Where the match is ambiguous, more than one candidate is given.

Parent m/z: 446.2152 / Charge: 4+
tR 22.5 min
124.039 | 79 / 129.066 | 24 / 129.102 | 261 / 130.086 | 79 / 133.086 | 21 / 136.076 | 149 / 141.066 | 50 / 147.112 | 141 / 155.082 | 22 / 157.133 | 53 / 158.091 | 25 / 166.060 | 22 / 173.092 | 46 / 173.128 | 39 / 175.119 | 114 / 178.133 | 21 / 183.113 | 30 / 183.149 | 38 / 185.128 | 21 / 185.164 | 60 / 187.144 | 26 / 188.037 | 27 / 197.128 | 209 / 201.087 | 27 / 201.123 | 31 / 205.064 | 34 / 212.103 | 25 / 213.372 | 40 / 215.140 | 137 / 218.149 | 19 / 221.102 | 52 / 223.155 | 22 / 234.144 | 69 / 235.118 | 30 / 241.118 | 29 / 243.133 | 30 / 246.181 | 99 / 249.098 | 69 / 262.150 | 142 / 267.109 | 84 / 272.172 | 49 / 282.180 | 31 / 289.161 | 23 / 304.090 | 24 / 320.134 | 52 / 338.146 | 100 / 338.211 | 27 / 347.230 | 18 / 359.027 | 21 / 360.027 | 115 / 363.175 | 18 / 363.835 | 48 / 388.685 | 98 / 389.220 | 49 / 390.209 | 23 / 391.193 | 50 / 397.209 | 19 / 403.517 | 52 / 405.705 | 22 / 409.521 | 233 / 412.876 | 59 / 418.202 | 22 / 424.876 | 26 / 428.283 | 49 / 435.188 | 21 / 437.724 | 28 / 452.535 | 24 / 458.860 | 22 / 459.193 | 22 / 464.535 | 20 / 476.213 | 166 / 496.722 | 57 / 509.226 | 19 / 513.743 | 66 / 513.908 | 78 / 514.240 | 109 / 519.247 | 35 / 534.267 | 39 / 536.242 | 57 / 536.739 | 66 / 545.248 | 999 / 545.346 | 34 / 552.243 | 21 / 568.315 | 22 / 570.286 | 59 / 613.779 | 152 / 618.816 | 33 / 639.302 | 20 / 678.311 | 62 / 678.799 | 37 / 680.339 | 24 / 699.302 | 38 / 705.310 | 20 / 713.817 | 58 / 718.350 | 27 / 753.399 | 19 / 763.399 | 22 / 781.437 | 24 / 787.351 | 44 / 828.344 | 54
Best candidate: ELLAEHPSENRDESR
Confidence in the match: almost certain, 99%
Mods: none
Calculated monoisotopic mass: 1780.8340 Da
Precursor mass error: -1.3 ppm
Share of listed intensity explained: 50%
Backbone bonds with an ion: 10 of 14
Neutral mass: 1780.832 Da
Order not shown by the fragments: E1-L2, S8-E9, N10-D12
Peak assignments:
157.133: int. LA-CO
158.091: y1-NH3+
173.092: int. AE-CO
175.119: y1+
185.128: int. LA
201.087: int. AE
215.140: a2+
235.118: int. HP
243.133: b2+
249.098: int. EH-H2O
262.150: y2+
267.109: int. EH
320.134: int. AEH-H2O
338.146: int. AEH
363.835: y9+++
388.685: y6++
391.193: y3+
409.521: y10+++
452.535: y11+++
476.213: y12+++
496.722: y8++
513.908: y13+++
514.240: y13+++ M+1
536.242: y9-H2O++
536.739: y9-NH3++
545.248: y9++
613.779: y10++
699.302: int. PSENRD
705.310: y12-NH3++
713.817: y12++

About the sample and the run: This sample is of Maribacter sp. MAR_2009_72 origin. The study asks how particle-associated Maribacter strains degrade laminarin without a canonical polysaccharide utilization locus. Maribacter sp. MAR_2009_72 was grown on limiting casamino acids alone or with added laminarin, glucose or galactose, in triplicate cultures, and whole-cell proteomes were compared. Cells pelleted, bead-beating lysis, short SDS-PAGE run, in-gel trypsin digestion, C18 desalting; EASY-nLC 1200 with self-packed C18 column, 85 min gradient, Q Exactive HF data-dependent top 15 acquisition, label-free quantification. The sample: strain: MAR_2009_72 (DSM 29384); material: cells; medium: HaHa_100V with 0.3 g/L casamino acids; treatment: galactose; dose: 2 g/L; time: harvest at OD600 0.25. Protease: trypsin. Measured on Q Exactive HF (HCD).